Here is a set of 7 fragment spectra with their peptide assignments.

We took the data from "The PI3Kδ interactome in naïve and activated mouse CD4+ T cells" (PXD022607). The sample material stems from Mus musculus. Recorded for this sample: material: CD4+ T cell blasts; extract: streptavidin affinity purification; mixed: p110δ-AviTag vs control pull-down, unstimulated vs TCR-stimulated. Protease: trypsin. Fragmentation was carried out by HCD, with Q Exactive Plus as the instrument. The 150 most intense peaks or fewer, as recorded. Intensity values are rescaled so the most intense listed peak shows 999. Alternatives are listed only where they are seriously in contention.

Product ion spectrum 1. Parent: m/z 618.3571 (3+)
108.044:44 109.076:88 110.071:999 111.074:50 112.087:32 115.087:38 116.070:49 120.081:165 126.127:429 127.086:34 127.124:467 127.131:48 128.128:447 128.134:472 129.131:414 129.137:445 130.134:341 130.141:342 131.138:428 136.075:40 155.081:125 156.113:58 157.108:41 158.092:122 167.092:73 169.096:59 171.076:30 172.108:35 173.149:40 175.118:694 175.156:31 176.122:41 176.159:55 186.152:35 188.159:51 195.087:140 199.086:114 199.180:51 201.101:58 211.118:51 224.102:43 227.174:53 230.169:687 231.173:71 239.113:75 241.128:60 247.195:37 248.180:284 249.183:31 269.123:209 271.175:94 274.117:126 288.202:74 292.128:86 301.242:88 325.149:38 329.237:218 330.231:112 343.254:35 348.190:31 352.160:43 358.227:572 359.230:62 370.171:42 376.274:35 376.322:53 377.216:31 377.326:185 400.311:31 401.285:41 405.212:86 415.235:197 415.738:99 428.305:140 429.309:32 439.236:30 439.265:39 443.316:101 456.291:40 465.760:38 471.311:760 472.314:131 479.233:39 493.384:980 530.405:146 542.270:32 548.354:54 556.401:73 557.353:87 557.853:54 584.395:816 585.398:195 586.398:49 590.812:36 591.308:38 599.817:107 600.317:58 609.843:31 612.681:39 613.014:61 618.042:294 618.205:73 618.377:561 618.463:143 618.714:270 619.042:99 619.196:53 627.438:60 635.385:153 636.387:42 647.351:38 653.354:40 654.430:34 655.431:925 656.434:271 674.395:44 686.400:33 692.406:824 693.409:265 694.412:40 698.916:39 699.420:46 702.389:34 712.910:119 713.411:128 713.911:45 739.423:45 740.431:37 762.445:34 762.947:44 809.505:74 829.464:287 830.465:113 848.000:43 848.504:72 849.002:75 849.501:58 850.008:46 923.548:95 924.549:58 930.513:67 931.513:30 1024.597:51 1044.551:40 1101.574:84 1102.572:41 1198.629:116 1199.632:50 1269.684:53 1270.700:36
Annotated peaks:
* 110.071 = H immonium
* 111.074 = H immonium M+1
* 112.087 = R-NH3 immonium
* 120.081 = F immonium
* 126.127 = reporter
* 127.086 = int(PG-CO)
* 127.124 = reporter
* 127.131 = reporter
* 128.128 = reporter
* 128.134 = reporter
* 129.131 = reporter
* 129.137 = reporter
* 130.134 = reporter
* 130.141 = reporter
* 131.138 = reporter
* 155.081 = int(PG)
* 157.108 = y1-H2O
* 158.092 = y1-NH3
* 167.092 = int(HG-CO)
* 169.096 = int(AP)
* 175.118 = y1
* 176.122 = y1 M+1
* 195.087 = int(HG)
* 199.180 = int(LL-CO)
* 211.118 = int(TH-CO)
* 227.174 = int(LL)
* 230.169 = cleaved tag
* 231.173 = cleaved tag M+1
* 239.113 = int(TH)
* 269.123 = int(PGN)
* 271.175 = y2-NH3
* 274.117 = int(GSF-H2O)
* 288.202 = y2
* 292.128 = int(GSF)
* 330.231 = a1
* 348.190 = int(SFL)
* 358.227 = b1
* 359.230 = b1 M+1
* 370.171 = int(PGNT)
* 401.285 = y3
* 405.212 = int(GSFL)
* 415.235 = y7++
* 415.738 = y7++ M+1
* 443.316 = a2
* 465.760 = y8++
* 471.311 = b2
* 472.314 = b2 M+1
* 548.354 = y4
* 556.401 = a3
* 584.395 = b3
* 585.398 = b3 M+1
* 586.398 = b3 M+2
* 590.812 = y11-H2O++
* 591.308 = y11-NH3++
* 599.817 = y11++
* 600.317 = y11++ M+1
* 609.843 = b10++
* 612.681 = p-NH3+++
* 613.014 = p-NH3+++ M+1
* 627.438 = a4
* 635.385 = y5
* 636.387 = y5 M+1
* 653.354 = b11++
* 655.431 = b4
* 656.434 = b4 M+1
* 674.395 = y6-H2O
* 692.406 = y6
* 693.409 = y6 M+1
* 694.412 = y6 M+2
* 809.505 = b6
* 829.464 = y7
* 830.465 = y7 M+1
* 923.548 = b7
* 924.549 = b7 M+1
* 930.513 = y8
* 931.513 = y8 M+1
* 1024.597 = b8
* 1044.551 = y9
* 1101.574 = y10
* 1102.572 = y10 M+1
* 1198.629 = y11
* 1199.632 = y11 M+1
Plausible peptides:
#1 [+229.1629]-QLLAPGNTHGSFLIR | confident
Share of listed intensity explained: 72%
Bonds covered: 14 of 14
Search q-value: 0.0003
Protein's organism: Mus musculus
Order taken from the database: none

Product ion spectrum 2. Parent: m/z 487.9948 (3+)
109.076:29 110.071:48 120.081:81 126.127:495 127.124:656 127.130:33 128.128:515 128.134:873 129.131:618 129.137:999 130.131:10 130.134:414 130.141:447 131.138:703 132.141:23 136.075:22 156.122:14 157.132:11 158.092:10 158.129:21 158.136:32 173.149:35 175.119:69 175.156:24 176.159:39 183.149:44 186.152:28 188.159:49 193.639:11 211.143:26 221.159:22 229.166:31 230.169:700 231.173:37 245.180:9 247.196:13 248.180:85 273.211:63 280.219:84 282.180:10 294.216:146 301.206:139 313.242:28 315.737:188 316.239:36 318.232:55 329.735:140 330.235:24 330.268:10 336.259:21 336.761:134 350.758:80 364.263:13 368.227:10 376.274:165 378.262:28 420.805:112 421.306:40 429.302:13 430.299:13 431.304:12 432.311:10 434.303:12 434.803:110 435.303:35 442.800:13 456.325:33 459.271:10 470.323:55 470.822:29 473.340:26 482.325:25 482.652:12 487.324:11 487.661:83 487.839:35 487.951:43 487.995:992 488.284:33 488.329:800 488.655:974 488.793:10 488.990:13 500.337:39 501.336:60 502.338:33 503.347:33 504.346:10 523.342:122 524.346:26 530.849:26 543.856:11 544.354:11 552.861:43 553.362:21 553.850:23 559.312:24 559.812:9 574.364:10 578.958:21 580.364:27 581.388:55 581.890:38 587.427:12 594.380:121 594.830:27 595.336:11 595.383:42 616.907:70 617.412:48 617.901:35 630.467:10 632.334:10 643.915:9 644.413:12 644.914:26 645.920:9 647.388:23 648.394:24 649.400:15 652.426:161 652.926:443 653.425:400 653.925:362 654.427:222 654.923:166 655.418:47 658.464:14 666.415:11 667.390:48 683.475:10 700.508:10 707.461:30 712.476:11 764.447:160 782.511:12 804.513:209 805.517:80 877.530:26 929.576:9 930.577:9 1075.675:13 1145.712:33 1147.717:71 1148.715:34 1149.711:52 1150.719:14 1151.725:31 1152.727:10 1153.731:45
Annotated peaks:
* 120.081 = F immonium
* 126.127 = reporter
* 127.124 = reporter
* 127.130 = reporter
* 128.128 = reporter
* 128.134 = reporter
* 129.131 = reporter
* 129.137 = reporter
* 130.131 = reporter
* 130.134 = reporter
* 130.141 = reporter
* 131.138 = reporter
* 132.141 = reporter M+1
* 230.169 = cleaved tag
* 231.173 = cleaved tag M+1
* 273.211 = a1
* 282.180 = int(PIA)
* 301.206 = b1
* 329.735 = b2++
* 330.235 = b2++ M+1
* 376.274 = y1
* 378.262 = b3++
* 434.803 = b4++
* 435.303 = b4++ M+1
* 470.323 = b5++
* 470.822 = b5++ M+1
* 482.325 = p-NH3+++
* 487.995 = p+++
* 488.329 = p+++ M+1
* 523.342 = y2
* 524.346 = y2 M+1
* 543.856 = b6++
* 544.354 = b6++ M+1
* 581.388 = y6++
* 581.890 = y6++ M+1
* 594.380 = y3
* 595.383 = y3 M+1
* 630.467 = a2
* 658.464 = b2
* 707.461 = y4
* 804.513 = y5
* 805.517 = y5 M+1
Plausible peptides:
#1 [+229.1629]-AK[+229.1629]PIAFK[+229.1629] | confident
Share of listed intensity explained: 62%
Bonds covered: 6 of 6
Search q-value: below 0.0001
Protein's organism: Mus musculus
Order taken from the database: none

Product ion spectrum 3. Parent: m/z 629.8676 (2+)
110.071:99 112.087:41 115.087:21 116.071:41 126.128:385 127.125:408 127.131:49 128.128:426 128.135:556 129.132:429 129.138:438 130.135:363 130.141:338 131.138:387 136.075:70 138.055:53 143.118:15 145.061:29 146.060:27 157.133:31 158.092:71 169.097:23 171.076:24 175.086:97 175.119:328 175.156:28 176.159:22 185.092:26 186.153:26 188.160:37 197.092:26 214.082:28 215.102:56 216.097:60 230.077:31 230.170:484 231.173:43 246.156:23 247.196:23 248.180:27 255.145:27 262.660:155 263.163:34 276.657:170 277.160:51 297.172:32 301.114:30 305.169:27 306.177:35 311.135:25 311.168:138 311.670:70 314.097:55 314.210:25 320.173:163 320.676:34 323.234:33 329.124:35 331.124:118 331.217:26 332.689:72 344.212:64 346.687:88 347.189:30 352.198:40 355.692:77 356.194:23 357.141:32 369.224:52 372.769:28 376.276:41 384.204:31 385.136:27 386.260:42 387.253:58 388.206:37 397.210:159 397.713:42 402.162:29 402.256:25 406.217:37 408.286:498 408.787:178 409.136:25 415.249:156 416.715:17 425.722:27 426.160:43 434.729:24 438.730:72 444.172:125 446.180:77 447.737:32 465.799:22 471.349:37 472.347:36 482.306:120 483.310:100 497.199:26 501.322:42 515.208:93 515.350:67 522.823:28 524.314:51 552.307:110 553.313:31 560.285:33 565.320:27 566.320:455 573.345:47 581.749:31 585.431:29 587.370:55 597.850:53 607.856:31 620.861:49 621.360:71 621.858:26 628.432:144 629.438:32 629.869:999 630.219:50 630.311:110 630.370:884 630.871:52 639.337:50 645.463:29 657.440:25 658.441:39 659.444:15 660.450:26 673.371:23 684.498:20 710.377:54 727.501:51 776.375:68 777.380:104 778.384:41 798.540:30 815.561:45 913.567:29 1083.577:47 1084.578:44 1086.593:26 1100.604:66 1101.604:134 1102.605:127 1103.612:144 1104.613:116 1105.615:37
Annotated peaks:
* 112.087 = R-NH3 immonium
* 126.128 = reporter
* 127.125 = reporter
* 127.131 = reporter
* 128.128 = reporter
* 128.135 = reporter
* 129.132 = reporter
* 129.138 = reporter
* 130.135 = reporter
* 130.141 = reporter
* 131.138 = reporter
* 158.092 = y1-NH3
* 175.119 = y1
* 197.092 = b2-H2O
* 215.102 = b2
* 230.170 = cleaved tag
* 231.173 = cleaved tag M+1
* 301.114 = int(NDA)
* 311.135 = b3-H2O
* 331.124 = int(TND)
* 372.769 = y4++
* 402.162 = int(TNDA)
* 408.286 = y5++
* 408.787 = y5++ M+1
* 426.160 = b4-H2O
* 444.172 = b4
* 465.799 = y6++
* 497.199 = b5-H2O
* 515.208 = b5
* 515.350 = y2-NH3
* 522.823 = y7++
* 573.345 = y8++
* 620.861 = p-H2O++
* 621.360 = p-NH3++
* 621.858 = p-NH3++ M+1
* 629.869 = p++
* 630.370 = p++ M+1
* 630.871 = p++ M+2
* 645.463 = y3
* 727.501 = y4-NH3
* 798.540 = y5-NH3
* 815.561 = y5
* 913.567 = y6-NH3
Plausible peptides:
#1 [+42.0106]-ATNDAVLK[+229.1629]R | confident
Share of listed intensity explained: 58%
Bonds covered: 7 of 8
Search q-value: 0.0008
Protein's organism: Mus musculus
Order taken from the database: L7-K8

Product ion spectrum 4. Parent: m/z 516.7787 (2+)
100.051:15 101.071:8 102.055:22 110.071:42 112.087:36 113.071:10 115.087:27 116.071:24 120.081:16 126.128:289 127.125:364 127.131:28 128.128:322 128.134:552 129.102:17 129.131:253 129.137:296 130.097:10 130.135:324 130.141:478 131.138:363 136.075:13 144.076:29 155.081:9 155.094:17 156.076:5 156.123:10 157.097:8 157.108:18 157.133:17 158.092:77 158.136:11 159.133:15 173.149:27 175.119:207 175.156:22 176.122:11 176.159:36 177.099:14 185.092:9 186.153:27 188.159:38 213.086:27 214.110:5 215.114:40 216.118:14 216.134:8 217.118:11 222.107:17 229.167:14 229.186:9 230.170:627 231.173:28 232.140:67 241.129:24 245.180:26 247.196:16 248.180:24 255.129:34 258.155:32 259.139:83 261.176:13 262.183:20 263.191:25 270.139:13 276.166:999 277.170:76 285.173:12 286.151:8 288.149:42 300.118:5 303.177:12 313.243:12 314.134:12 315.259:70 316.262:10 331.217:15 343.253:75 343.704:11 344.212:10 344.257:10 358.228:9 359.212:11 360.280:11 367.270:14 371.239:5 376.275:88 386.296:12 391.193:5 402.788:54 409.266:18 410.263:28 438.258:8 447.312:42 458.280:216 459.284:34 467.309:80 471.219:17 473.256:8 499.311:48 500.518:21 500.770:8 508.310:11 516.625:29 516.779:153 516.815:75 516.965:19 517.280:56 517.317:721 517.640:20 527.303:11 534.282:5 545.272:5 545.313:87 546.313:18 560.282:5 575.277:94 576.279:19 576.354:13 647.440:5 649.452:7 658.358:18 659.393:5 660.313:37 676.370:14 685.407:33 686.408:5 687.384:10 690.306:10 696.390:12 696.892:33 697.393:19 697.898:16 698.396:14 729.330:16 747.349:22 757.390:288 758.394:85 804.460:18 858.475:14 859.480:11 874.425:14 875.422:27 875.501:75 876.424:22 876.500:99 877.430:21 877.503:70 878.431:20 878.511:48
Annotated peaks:
* 112.087 = R-NH3 immonium
* 126.128 = reporter
* 127.125 = reporter
* 127.131 = reporter
* 128.128 = reporter
* 128.134 = reporter
* 129.131 = reporter
* 129.137 = reporter
* 130.135 = reporter
* 130.141 = reporter
* 131.138 = reporter
* 157.097 = int(SP-CO)
* 157.108 = y1-H2O
* 158.092 = y1-NH3
* 175.119 = y1
* 176.122 = y1 M+1
* 185.092 = int(SP)
* 213.086 = int(PD)
* 230.170 = cleaved tag
* 231.173 = cleaved tag M+1
* 258.155 = y2-H2O
* 259.139 = y2-NH3
* 276.166 = y2
* 277.170 = y2 M+1
* 300.118 = int(DSP)
* 314.134 = int(PDT)
* 315.259 = a1
* 316.262 = a1 M+1
* 343.253 = b1
* 344.257 = b1 M+1
* 391.193 = y3
* 458.280 = b2
* 459.284 = b2 M+1
* 471.219 = y4-NH3
* 516.779 = p++
* 517.280 = p++ M+1
* 527.303 = b3-H2O
* 545.313 = b3
* 546.313 = b3 M+1
* 575.277 = y5
* 576.279 = y5 M+1
* 690.306 = y6
* 757.390 = b5
* 758.394 = b5 M+1
Plausible peptides:
#1 [+229.1629]-IDSPDTR | confident
Share of listed intensity explained: 69%
Bonds covered: 6 of 6
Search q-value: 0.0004
Protein's organism: Mus musculus
Order taken from the database: none

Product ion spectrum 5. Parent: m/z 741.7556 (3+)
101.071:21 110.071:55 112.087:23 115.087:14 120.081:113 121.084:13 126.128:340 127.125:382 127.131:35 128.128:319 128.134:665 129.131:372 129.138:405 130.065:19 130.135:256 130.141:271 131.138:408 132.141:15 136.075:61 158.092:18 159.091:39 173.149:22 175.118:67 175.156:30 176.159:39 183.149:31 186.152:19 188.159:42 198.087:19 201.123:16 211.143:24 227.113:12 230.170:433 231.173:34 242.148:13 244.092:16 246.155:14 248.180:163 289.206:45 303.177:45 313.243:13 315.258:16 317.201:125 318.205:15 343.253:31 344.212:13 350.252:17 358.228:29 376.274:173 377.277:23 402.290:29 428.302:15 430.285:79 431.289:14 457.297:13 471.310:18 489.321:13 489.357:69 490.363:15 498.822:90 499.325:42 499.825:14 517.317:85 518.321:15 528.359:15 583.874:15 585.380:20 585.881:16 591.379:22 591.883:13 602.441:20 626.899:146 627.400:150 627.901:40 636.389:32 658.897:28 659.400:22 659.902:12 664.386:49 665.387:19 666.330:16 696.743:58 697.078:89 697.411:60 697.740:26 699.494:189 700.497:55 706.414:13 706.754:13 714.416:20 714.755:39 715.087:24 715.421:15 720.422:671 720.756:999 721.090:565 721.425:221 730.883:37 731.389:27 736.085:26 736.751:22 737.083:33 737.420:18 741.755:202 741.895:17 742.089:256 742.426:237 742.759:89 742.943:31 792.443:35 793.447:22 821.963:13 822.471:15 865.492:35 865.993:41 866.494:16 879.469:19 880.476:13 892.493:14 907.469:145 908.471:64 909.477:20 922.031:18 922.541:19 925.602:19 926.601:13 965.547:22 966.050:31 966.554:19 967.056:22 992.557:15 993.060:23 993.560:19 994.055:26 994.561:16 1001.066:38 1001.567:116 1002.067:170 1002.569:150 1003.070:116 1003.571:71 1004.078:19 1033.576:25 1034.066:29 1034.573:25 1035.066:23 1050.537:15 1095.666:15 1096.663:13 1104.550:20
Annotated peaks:
* 101.071 = Q immonium
* 112.087 = R-NH3 immonium
* 120.081 = F immonium
* 121.084 = F immonium M+1
* 126.128 = reporter
* 127.125 = reporter
* 127.131 = reporter
* 128.128 = reporter
* 128.134 = reporter
* 129.131 = reporter
* 129.138 = reporter
* 130.135 = reporter
* 130.141 = reporter
* 131.138 = reporter
* 132.141 = reporter M+1
* 230.170 = cleaved tag
* 231.173 = cleaved tag M+1
* 289.206 = a1
* 317.201 = b1
* 318.205 = b1 M+1
* 350.252 = y4++
* 376.274 = y1
* 377.277 = y1 M+1
* 402.290 = a2
* 428.302 = y5++
* 430.285 = b2
* 431.289 = b2 M+1
* 489.321 = a3
* 489.357 = y2
* 490.363 = y2 M+1
* 517.317 = b3
* 518.321 = b3 M+1
* 528.359 = y7++
* 585.380 = y8++
* 585.881 = y8++ M+1
* 602.441 = y3
* 626.899 = y9-CH4SO++
* 627.400 = y9-CH4SO++ M+1
* 627.901 = y9-CH4SO++ M+2
* 636.389 = a4
* 658.897 = y9++
* 659.400 = y9++ M+1
* 659.902 = y9++ M+2
* 664.386 = b4
* 665.387 = b4 M+1
* 699.494 = y4
* 700.497 = y4 M+1
* 720.422 = p-CH4SO+++
* 720.756 = p-CH4SO+++ M+1
* 721.090 = p-CH4SO+++ M+2
* 721.425 = p-CH4SO+++ M+3
* 736.085 = p-NH3+++
* 741.755 = p+++
* 742.089 = p+++ M+1
* 742.426 = p+++ M+2
* 742.759 = p+++ M+3
* 792.443 = b5
* 793.447 = b5 M+1
* 879.469 = a6
* 880.476 = a6 M+1
* 907.469 = b6
* 908.471 = b6 M+1
* 909.477 = b6 M+2
* 925.602 = y6-NH3
* 926.601 = y6-NH3 M+1
* 1104.550 = b8-CH4SO
Plausible peptides:
#1 [+229.1629]-SLSFQDM[+15.9949]NLSRPLLK[+229.1629] | confident
Share of listed intensity explained: 77%
Bonds covered: 13 of 14
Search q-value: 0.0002
Protein's organism: Mus musculus
Order taken from the database: L9-S10

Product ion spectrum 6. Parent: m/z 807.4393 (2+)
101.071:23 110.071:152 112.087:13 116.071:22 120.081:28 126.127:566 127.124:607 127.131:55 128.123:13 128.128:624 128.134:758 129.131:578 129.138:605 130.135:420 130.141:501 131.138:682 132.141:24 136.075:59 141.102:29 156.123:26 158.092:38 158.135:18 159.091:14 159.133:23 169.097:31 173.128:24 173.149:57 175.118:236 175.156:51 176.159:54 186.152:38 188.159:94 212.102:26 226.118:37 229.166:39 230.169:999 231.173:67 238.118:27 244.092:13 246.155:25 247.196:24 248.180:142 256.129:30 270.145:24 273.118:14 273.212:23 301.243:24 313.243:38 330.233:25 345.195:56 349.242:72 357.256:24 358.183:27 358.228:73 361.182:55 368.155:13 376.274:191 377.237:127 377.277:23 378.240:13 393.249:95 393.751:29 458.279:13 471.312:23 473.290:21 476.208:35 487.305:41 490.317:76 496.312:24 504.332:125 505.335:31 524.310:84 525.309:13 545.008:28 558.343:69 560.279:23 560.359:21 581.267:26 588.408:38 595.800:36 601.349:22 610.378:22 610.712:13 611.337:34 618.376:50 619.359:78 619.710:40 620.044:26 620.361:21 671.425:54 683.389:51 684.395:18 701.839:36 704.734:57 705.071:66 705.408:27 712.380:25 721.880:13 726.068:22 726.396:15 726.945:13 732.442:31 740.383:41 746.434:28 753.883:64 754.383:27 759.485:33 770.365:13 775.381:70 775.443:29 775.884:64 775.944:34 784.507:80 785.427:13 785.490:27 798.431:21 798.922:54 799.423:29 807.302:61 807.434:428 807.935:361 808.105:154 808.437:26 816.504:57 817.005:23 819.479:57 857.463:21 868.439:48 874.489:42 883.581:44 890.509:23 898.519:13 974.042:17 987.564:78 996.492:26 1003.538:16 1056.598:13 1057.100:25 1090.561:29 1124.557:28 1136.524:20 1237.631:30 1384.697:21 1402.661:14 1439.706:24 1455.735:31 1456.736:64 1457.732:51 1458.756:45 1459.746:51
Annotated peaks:
* 101.071 = Q immonium
* 120.081 = F immonium
* 126.127 = reporter
* 127.124 = reporter
* 127.131 = reporter
* 128.123 = reporter
* 128.128 = reporter
* 128.134 = reporter
* 129.131 = reporter
* 129.138 = reporter
* 130.135 = reporter
* 130.141 = reporter
* 131.138 = reporter
* 132.141 = reporter M+1
* 230.169 = cleaved tag
* 231.173 = cleaved tag M+1
* 349.242 = a1
* 376.274 = y1
* 377.237 = b1
* 377.277 = y1 M+1
* 378.240 = b1 M+1
* 473.290 = y2-NH3
* 490.317 = y2
* 496.312 = a2
* 524.310 = b2
* 525.309 = b2 M+1
* 601.349 = y3-NH3
* 611.337 = b3
* 618.376 = y3
* 712.380 = a4
* 740.383 = b4
* 746.434 = y4
* 798.431 = p-H2O++
* 798.922 = p-NH3++
* 799.423 = p-NH3++ M+1
* 807.434 = p++
* 807.935 = p++ M+1
* 808.437 = p++ M+2
* 857.463 = y5-NH3
* 868.439 = b5
* 874.489 = y5
* 996.492 = b6
* 1003.538 = y6
* 1090.561 = y7
* 1124.557 = b7
* 1237.631 = y8
Plausible peptides:
#1 [+229.1629]-FFSEQQQNK[+229.1629] | confident
Share of listed intensity explained: 67%
Bonds covered: 8 of 8
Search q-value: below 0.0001
Protein's organism: Mus musculus
Order taken from the database: none

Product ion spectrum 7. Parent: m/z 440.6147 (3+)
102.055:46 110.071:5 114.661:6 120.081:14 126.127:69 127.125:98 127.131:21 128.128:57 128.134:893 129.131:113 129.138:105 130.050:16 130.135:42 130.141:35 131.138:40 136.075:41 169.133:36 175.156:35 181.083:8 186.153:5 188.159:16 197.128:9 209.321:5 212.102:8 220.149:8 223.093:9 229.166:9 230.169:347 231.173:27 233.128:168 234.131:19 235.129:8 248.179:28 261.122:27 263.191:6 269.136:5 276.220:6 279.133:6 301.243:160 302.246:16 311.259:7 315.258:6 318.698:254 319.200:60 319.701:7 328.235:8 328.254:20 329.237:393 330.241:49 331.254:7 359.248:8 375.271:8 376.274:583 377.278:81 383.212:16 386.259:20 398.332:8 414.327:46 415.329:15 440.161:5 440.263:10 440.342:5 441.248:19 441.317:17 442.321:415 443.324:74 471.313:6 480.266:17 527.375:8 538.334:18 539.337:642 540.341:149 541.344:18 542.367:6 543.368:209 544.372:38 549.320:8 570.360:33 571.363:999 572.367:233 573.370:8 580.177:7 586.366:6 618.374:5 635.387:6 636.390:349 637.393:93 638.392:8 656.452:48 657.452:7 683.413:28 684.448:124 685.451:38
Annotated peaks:
* 102.055 = E immonium
* 126.127 = reporter
* 127.125 = reporter
* 127.131 = reporter
* 128.128 = reporter
* 128.134 = reporter
* 129.131 = reporter
* 129.138 = reporter
* 130.135 = reporter
* 130.141 = reporter
* 131.138 = reporter
* 136.075 = Y immonium
* 230.169 = cleaved tag
* 231.173 = cleaved tag M+1
* 233.128 = int(PY-CO)
* 234.131 = int(PY-CO) M+1
* 261.122 = int(PY)
* 315.258 = a1
* 318.698 = y3++
* 319.200 = y3++ M+1
* 319.701 = y3++ M+2
* 359.248 = y1-NH3
* 376.274 = y1
* 377.278 = y1 M+1
* 414.327 = a2
* 415.329 = a2 M+1
* 442.321 = b2
* 443.324 = b2 M+1
* 539.337 = y2
* 540.341 = y2 M+1
* 541.344 = y2 M+2
* 543.368 = a3
* 544.372 = a3 M+1
* 571.363 = b3
* 572.367 = b3 M+1
* 573.370 = b3 M+2
* 636.390 = y3
* 637.393 = y3 M+1
* 638.392 = y3 M+2
* 656.452 = a4
* 657.452 = a4 M+1
* 684.448 = b4
* 685.451 = b4 M+1
Plausible peptides:
#1 [+229.1629]-IVEIPYK[+229.1629] | probable
Share of listed intensity explained: 85%
Bonds covered: 5 of 6
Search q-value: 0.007
Order taken from the database: I1-V2